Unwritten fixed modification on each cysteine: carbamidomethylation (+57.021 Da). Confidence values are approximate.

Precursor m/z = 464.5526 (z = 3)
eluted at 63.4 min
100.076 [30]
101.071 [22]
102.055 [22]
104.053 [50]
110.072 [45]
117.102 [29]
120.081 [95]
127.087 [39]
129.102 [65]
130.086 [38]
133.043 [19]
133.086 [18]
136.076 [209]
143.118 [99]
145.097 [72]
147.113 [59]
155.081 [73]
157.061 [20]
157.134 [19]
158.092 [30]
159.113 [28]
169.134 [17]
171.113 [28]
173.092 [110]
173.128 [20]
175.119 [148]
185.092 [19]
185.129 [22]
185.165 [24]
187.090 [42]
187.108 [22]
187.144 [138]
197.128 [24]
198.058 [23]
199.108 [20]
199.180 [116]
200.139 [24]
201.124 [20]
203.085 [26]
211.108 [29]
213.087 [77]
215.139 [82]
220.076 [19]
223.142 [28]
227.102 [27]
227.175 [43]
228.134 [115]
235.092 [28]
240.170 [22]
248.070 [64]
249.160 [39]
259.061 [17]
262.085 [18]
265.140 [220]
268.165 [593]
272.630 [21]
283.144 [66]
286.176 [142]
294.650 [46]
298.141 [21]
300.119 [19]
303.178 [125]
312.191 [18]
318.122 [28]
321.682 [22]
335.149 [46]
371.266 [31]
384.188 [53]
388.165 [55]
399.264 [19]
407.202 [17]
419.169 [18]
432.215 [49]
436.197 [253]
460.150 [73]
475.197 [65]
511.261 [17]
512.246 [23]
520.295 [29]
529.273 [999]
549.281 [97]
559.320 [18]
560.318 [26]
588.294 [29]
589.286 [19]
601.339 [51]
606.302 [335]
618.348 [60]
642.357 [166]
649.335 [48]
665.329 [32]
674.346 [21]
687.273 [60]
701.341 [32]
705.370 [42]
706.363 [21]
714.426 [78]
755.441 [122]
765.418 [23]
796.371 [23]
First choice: VQCSPDVGLTCR
Reliability: 99%
Chemical formula: C55H94N18O20S2
Calculated monoisotopic mass: 1390.6333 Da
Matched intensity: 23%
Bonds covered: 9 of 11
Taxon: Homo sapiens
Precursor neutral mass: 1390.636 Da
Residues the ladder does not order: V1-Q2, P5-D6
Assigned peaks: 175.119 (y1), 335.149 (y2), 436.197 (y3), 549.281 (y4), 606.302 (y5), 705.370 (y6), 228.134 (b2), 388.165 (b3), 475.197 (b4), 687.273 (b6), 158.092 (y1-NH3), 318.122 (y2-NH3), 419.169 (y3-NH3), 588.294 (y5-H2O), 294.650 (y5-H2O 2+), 211.108 (b2-NH3), 200.139 (a2), 300.119 (int SPD), 460.150 (int CSPD), 101.071 (Q immonium), 133.043 (C(cam) immonium)
Probably mixed in: ATLLPEAGR (2+), giving 173.092 (b2), 286.176 (b3), 303.178 (y3), 529.273 (y5), 642.357 (y6), 755.441 (y7)

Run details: The biological material was derived from Homo sapiens. Sample conditions: material: colorectal tissue, microdissected cells (FFPE); clinical group: adenoma. Proteins were cut into peptides with trypsin. Fragmentation technique: HCD.